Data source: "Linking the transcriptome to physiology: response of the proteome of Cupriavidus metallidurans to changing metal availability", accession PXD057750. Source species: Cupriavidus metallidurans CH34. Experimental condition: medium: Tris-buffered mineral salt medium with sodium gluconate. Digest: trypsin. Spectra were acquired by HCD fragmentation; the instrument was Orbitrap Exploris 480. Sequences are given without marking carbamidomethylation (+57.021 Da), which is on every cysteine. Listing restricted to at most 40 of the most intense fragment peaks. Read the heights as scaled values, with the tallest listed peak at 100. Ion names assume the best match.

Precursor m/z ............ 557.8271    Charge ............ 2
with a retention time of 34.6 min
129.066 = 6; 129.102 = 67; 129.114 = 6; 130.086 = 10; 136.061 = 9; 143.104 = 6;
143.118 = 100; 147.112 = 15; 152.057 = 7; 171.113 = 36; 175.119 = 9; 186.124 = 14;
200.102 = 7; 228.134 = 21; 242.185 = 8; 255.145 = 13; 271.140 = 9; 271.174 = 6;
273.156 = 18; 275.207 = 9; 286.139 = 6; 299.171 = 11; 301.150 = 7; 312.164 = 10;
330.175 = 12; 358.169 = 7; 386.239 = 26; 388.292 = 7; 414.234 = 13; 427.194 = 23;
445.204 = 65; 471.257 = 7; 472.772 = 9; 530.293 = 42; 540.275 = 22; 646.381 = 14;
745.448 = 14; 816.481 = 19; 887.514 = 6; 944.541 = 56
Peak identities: 143.118 is a2; 129.102 is y1-H2O; 944.541 is y9; 171.113 is b2; 228.134 is b3; 816.481 is y7; 147.112 is y1; 745.448 is y6; 646.381 is y5; 299.171 is b4; 130.086 is y1-NH3; 275.207 is y2; 472.772 is y9++; 242.185 is int(LK); 388.292 is y3; 200.102 is int(GAA); 271.174 is a4; 887.514 is y8; 129.066 is int(GA)
Call: AVGAAVEELKK
Chance of being right: 0.99
Chemical formula: C49H87N13O16
Calculated monoisotopic mass: 1113.6394 Da
Precursor mass error: +0.2 ppm
Share of listed intensity explained: 56%
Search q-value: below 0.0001
Protein: Chaperonin GroEL (groEL, Q1LQS4)
Position in protein: 123-133
Organism: Cupriavidus metallidurans
Measured neutral mass: 1113.640 Da
Order taken from the database: A1-V2